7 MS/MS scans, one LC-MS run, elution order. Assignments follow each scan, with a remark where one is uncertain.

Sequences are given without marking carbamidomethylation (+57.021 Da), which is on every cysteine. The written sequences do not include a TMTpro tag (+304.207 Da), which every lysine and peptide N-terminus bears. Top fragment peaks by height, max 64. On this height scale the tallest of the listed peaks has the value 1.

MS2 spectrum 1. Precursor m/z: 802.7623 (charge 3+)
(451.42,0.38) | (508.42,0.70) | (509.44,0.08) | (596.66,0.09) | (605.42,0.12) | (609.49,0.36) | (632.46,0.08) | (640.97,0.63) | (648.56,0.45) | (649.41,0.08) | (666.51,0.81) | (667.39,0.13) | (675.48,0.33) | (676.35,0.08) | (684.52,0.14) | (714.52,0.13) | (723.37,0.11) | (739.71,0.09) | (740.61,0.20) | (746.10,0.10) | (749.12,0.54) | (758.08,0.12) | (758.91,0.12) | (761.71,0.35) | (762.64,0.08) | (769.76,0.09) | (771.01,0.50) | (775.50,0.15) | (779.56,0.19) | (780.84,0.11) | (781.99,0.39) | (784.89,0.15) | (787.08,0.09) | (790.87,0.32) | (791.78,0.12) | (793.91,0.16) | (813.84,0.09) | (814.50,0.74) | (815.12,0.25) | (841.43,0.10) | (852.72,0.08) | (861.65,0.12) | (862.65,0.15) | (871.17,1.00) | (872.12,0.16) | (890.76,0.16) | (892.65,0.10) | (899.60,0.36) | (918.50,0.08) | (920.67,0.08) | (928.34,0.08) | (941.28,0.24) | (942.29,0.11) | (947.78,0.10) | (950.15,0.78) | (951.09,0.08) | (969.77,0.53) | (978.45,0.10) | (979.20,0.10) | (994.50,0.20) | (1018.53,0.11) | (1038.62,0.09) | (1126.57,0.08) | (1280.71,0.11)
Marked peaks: 451.42 y1; 508.42 y2; 609.49 y3; 666.51 y4; 779.56 y5; 892.65 y6; 1038.62 b7; 605.42 b9²⁺; 1280.71 b10; 640.97 b10²⁺; 684.52 b11²⁺; 758.08 b12²⁺; 814.50 b13²⁺; 871.17 b14²⁺; 899.60 b15²⁺; 950.15 b16²⁺; 675.48 b11-H2O²⁺; 749.12 b12-H2O²⁺; 890.76 b15-H2O²⁺; 941.28 b16-H2O²⁺; 969.77 b17-H2O²⁺; 509.44 y2+i; 667.39 y4+i
Interpretation: ESAM[Oxidation]NNAGNASFILGTGK
Estimated probability: 0.99

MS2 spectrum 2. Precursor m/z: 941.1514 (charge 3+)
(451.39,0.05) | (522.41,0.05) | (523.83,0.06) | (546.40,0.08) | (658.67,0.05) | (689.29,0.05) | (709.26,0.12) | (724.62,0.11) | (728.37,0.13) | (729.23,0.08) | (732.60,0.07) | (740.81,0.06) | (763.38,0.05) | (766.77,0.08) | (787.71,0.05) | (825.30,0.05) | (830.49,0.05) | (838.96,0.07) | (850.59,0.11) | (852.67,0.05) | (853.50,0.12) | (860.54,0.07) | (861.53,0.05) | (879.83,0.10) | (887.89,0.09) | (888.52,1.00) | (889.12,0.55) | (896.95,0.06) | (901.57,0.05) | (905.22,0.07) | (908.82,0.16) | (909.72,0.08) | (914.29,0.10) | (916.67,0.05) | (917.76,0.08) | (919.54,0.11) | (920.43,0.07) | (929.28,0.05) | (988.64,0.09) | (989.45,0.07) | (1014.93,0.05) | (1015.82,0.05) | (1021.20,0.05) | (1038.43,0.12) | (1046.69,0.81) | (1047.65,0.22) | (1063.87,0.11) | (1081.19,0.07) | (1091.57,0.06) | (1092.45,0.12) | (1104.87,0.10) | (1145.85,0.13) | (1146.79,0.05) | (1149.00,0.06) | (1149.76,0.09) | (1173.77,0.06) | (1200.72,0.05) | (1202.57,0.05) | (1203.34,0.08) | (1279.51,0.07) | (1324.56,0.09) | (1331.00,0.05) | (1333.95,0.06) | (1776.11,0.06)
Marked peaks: 763.38 y7; 850.59 y8; 1046.69 y10; 825.30 y15²⁺; 889.12 y16²⁺; 917.76 y17²⁺; 546.40 b3; 732.60 b4; 860.54 b6; 988.64 b7; 1173.77 b9; 724.62 b11²⁺; 838.96 b13²⁺; 1776.11 b14; 888.52 b14²⁺; 1324.56 b23²⁺; 1021.20 b17-H2O²⁺; 1145.85 y11 or a9; 989.45 b7+i; 1047.65 y10+i
Interpretation: AAVWGAQGQNCTQVPVSSASELTR
Estimated probability: 0.90

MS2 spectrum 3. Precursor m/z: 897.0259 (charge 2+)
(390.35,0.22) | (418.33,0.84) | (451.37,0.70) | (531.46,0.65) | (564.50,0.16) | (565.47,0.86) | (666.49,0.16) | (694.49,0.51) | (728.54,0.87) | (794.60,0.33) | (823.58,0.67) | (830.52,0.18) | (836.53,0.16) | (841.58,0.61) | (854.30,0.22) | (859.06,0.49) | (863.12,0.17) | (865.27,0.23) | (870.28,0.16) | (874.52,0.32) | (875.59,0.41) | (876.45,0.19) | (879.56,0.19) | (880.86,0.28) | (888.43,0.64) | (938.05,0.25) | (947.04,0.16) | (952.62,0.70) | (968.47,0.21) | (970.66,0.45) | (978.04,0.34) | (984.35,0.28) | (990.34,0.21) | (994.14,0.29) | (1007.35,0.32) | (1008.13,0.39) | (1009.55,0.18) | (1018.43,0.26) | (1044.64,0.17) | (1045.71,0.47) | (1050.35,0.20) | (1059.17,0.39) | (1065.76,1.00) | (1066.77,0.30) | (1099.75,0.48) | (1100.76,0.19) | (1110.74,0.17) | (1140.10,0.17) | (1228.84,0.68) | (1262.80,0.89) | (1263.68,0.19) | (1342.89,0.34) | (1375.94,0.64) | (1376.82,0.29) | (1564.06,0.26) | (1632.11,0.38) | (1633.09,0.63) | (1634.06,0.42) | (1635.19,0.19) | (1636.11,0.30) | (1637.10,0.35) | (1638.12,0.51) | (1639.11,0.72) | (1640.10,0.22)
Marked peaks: 451.37 y1; 565.47 y2; 728.54 y3; 841.58 y4; 970.66 y5; 1099.75 y6; 1262.80 y7; 1375.94 y8; 418.33 b1; 531.46 b2; 694.49 b3; 823.58 b4; 952.62 b5; 1065.76 b6; 1228.84 b7; 1342.89 b8; 390.35 a1; 666.49 a3; 888.43 precursor-H2O²⁺; 1066.77 b6+i; 1100.76 y6+i; 1263.68 y7+i; 1376.82 y8+i
Interpretation: LLYEELYNK
Estimated probability: 0.99

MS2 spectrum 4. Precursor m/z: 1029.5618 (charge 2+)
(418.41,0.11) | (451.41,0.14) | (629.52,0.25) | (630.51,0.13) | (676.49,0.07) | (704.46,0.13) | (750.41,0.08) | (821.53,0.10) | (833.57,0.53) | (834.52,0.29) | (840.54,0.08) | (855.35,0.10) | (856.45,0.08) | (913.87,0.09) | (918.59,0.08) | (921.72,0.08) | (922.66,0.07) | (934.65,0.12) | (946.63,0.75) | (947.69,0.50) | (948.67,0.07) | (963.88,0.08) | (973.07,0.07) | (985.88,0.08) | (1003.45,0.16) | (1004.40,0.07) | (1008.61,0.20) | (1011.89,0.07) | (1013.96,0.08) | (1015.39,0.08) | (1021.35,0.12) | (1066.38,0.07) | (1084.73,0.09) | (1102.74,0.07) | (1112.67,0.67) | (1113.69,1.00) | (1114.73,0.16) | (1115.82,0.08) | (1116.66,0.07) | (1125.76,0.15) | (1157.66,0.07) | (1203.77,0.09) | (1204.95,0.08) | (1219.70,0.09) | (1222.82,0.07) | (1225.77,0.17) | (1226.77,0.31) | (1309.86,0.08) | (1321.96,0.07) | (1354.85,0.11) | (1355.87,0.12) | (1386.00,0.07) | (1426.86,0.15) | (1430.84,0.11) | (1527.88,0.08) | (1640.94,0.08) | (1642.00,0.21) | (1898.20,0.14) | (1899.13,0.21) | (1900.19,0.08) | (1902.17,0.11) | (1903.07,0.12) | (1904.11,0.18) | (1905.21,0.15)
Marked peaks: 629.52 y5; 1112.67 y9; 1225.77 y10; 1354.85 y11; 1640.94 y14; 418.41 b1; 704.46 b4; 833.57 b5; 946.63 b6; 1203.77 b8; 676.49 a4; 918.59 a6; 630.51 y5+i; 834.52 b5+i; 947.69 b6+i; 1204.95 b8+i
Interpretation: LNTAEIPCPEPIMLR
Estimated probability: 0.99

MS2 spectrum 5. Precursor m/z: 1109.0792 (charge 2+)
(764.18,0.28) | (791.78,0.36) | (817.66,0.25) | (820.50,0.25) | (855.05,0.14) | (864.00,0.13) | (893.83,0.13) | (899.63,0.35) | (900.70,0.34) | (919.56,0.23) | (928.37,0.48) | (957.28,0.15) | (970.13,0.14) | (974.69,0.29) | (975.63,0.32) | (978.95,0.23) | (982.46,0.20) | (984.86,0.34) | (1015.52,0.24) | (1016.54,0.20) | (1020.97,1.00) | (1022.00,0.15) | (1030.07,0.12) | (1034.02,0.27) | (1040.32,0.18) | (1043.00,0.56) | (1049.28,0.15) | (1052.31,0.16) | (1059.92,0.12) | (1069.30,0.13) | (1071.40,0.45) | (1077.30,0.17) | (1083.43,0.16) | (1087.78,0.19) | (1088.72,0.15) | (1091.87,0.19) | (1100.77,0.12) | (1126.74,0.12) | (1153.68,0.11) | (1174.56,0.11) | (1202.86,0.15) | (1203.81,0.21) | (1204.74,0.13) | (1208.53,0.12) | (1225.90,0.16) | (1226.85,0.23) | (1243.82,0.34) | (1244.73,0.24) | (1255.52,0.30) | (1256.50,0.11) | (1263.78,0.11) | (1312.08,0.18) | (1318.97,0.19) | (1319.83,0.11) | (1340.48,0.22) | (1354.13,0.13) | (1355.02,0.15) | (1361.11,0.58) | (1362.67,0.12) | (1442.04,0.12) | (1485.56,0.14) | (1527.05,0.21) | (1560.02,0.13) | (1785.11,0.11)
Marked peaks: 974.69 y9; 1202.86 y11; 1015.52 b6; 1243.82 b8; 1244.73 b8+i
Interpretation: EFSMTDIDLTTLNISGR
Estimated probability: 0.60

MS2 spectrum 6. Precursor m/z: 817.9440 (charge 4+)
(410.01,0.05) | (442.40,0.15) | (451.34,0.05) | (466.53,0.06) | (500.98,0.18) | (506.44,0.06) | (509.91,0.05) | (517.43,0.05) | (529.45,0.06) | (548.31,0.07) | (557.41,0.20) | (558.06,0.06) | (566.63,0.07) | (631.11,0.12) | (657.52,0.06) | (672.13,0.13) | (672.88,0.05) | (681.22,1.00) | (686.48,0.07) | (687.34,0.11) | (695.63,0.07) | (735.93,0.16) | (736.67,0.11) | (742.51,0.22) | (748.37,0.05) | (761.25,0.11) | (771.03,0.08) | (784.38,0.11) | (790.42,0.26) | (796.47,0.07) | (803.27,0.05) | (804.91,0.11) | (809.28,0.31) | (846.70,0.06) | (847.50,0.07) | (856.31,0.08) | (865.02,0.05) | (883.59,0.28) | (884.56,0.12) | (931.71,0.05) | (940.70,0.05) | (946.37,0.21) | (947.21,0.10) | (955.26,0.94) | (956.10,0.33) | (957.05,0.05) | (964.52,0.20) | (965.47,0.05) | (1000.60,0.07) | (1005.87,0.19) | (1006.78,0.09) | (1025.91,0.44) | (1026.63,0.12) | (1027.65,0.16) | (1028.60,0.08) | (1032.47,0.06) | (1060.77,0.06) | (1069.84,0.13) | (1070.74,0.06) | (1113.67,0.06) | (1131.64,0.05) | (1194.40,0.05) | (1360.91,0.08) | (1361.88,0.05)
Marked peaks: 529.45 y5; 657.52 y7; 883.59 y9; 442.40 y9²⁺; 1027.65 y11; 771.03 y16²⁺; 955.26 y20²⁺; 1005.87 y21²⁺; 1069.84 y22²⁺; 931.71 b6; 1131.64 b8; 1360.91 b10; 681.22 b10²⁺; 1000.60 b7-H2O; 1113.67 b8-H2O; 790.42 a5; 884.56 y9+i; 1028.60 y11+i
Interpretation: ALEEALSIQTPPSSPPTAFGSPEGAGALLR
Estimated probability: 0.90

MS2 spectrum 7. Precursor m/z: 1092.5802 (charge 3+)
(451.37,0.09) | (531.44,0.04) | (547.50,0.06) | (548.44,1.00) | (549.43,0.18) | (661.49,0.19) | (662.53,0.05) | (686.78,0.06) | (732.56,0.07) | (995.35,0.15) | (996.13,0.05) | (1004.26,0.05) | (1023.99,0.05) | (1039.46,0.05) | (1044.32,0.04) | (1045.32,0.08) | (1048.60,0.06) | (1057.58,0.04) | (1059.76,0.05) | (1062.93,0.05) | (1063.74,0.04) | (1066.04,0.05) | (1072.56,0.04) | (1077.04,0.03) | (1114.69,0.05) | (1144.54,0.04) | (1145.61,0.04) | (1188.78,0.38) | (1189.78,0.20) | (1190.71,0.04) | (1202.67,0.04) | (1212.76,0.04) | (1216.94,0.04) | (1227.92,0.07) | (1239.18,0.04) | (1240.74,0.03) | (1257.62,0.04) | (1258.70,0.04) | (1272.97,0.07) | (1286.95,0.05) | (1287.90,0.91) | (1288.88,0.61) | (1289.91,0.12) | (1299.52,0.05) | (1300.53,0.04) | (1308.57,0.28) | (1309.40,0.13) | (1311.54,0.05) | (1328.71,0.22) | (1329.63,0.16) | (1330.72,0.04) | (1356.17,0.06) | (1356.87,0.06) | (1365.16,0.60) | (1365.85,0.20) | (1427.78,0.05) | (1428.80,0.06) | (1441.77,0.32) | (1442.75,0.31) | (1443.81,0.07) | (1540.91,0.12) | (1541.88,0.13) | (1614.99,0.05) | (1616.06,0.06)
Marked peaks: 451.37 y1; 548.44 y2; 661.49 y3; 732.56 y4; 995.35 y15²⁺; 1188.78 b7; 1287.90 b8; 1614.99 b11; 1308.57 b20²⁺; 1365.16 b21²⁺; 1057.58 b6-H2O; 1356.87 a9; 549.43 y2+i; 662.53 y3+i; 1189.78 b7+i; 1288.88 b8+i; 1616.06 b11+i
Interpretation: IIWDENIVPTEYYSGEGCLALPK
Estimated probability: 0.90

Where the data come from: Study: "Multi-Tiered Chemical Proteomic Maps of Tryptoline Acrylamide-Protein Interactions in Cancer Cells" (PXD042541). In terms of species, the sample is from Homo sapiens. The study maps protein targets of stereochemically defined, alkyne-tagged tryptoline acrylamide electrophiles (stereoprobes) in human cancer cells. It combines protein-directed and cysteine-directed activity-based protein profiling of compound-treated cells. Each run appears to combine several compound treatments in one multiplexed sample. Recorded for this sample: strain: Ramos; material: cells. enzyme=trypsin. Fragmented by CID. Fragment tolerance: 0.5 m/z.